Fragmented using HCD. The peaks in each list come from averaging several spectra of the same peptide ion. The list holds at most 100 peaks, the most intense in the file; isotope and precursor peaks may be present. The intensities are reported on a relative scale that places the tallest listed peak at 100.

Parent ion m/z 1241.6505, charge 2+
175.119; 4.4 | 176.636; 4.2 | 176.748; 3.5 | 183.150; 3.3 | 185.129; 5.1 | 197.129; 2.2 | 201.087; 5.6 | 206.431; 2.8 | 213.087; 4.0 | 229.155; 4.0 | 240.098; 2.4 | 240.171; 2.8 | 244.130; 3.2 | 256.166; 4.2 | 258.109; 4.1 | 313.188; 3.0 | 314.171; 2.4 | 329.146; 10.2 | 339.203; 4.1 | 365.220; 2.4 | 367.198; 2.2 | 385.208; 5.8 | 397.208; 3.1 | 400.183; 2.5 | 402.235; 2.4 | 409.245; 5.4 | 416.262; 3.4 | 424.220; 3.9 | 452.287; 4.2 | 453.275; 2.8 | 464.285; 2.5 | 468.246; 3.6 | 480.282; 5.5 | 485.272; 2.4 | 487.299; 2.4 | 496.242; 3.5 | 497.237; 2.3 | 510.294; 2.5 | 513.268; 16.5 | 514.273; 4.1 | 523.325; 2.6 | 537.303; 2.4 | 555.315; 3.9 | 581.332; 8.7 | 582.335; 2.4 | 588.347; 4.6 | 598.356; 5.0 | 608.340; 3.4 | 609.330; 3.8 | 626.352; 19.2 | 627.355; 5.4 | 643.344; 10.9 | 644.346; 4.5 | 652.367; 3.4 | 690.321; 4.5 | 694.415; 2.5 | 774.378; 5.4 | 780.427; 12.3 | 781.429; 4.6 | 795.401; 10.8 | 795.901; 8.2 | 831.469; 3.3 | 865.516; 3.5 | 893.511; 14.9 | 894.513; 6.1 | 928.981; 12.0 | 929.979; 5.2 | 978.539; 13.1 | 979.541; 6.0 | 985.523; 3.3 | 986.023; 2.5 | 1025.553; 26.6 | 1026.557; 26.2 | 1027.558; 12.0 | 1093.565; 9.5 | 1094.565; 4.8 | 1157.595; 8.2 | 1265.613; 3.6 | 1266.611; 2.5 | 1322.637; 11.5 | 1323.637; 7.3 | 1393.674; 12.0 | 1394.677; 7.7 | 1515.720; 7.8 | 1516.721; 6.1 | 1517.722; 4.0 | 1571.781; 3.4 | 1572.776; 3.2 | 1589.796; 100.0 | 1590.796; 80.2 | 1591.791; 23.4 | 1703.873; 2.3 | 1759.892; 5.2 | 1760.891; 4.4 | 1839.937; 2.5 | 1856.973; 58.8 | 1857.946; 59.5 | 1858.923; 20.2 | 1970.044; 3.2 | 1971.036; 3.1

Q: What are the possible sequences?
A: ALAEQLPGIPVAGGDDFGSVTAGLAR
Reliability: very strong

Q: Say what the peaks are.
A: 175.119 (y1) | 185.129 (b2) | 197.129 (internal PV) | 201.087 (internal AE) | 240.098 (internal EQ-H2O) | 244.130 (internal GSV) | 256.166 (b3) | 258.109 (internal EQ) | 313.188 (internal AGLA) | 314.171 (internal LAE) | 329.146 (internal AEQ) | 339.203 (internal QLP) | 365.220 (internal PGIP) | 367.198 (b4-H2O) | 385.208 (b4) | 416.262 (y4) | 464.285 (internal PGIPV) | 468.246 (internal EQLP) | 485.272 (a5) | 487.299 (y5) | 496.242 (b5-NH3) | 497.237 (internal PVAGGD) | 513.268 (b5) | 514.273 (b5 iso1) | 588.347 (y6) | 598.356 (a6) | 608.340 (b6-H2O) | 609.330 (b6-NH3) | 626.352 (b6) | 627.355 (b6 iso1) | 780.427 (b8) | 781.429 (b8 iso1) | 795.401 (y17++) | 795.901 (y17++ iso1) | 831.469 (y9) | 865.516 (a9) | 893.511 (b9) | 894.513 (b9 iso1) | 928.981 (y20++) | 978.539 (y10) | 979.541 (y10 iso1) | 985.523 (y21++) | 986.023 (y21++ iso1) | 1093.565 (y11) | 1094.565 (y11 iso1) | 1265.613 (y13) | 1266.611 (y13 iso1) | 1322.637 (y14) | 1323.637 (y14 iso1) | 1393.674 (y15) | 1394.677 (y15 iso1) | 1571.781 (y17-H2O) | 1572.776 (y17-H2O iso1) | 1589.796 (y17) | 1590.796 (y17 iso1) | 1591.791 (y17 iso2) | 1759.892 (y19) | 1760.891 (y19 iso1) | 1839.937 (y20-NH3) | 1970.044 (y21) | 1971.036 (y21 iso1)

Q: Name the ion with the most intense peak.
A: m/z 1589.796, ion y17, the last 17 residues (PVAGGDDFGSVTAGLAR), charge 1+.

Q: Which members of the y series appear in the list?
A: y1, y4, y5, y6, y9, y10, y11, y13, y14, y15, y17, y19, y20 and y21.